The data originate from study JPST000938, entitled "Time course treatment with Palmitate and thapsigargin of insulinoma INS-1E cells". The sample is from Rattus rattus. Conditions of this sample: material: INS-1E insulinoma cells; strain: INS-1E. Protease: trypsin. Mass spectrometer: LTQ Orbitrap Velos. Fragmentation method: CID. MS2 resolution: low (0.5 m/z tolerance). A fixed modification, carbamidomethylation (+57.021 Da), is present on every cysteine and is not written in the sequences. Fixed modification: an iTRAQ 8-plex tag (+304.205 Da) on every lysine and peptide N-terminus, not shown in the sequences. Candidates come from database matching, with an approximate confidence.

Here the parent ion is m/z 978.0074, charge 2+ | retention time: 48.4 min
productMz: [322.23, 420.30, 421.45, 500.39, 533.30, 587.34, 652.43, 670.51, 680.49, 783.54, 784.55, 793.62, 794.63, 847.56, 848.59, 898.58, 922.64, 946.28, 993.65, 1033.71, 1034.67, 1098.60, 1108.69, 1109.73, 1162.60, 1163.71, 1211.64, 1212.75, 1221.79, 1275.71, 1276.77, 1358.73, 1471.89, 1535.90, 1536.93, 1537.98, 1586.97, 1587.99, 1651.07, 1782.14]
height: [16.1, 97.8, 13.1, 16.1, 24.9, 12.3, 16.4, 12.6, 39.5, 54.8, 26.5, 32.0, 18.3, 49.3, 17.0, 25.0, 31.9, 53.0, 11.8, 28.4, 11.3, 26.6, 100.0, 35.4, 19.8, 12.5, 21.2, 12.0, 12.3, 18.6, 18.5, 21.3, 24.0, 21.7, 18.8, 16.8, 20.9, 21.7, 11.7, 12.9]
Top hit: DLFIEADLM[Oxidation]SPLDR - 0.99
Modifications: oxidation on M9 | Theoretical neutral mass: 1954.0024 Da | Matched intensity: 64% | Backbone bonds with an ion: 10 of 13 | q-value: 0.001 | Protein: Vacuolar protein sorting-associated protein 33B (Vps33b, Q63616) | Neutral mass: 1954.000 Da | Order not fixed by the main ion series: P11-R14
Assignments: 500.39: y4; 587.34: y5; 847.56: y7; 1033.71: y9; 1162.60: y10; 1275.71: y11; 1535.90: y13; 420.30: b1; 533.30: b2; 680.49: b3; 793.62: b4; 922.64: b5; 993.65: b6; 1108.69: b7; 1221.79: b8; 652.43: a3; 421.45: b1 isotope; 794.63: b4 isotope; 848.59: y7 isotope; 1034.67: y9 isotope; 1109.73: b7 isotope; 1163.71: y10 isotope; 1276.77: y11 isotope; 1536.93: y13 isotope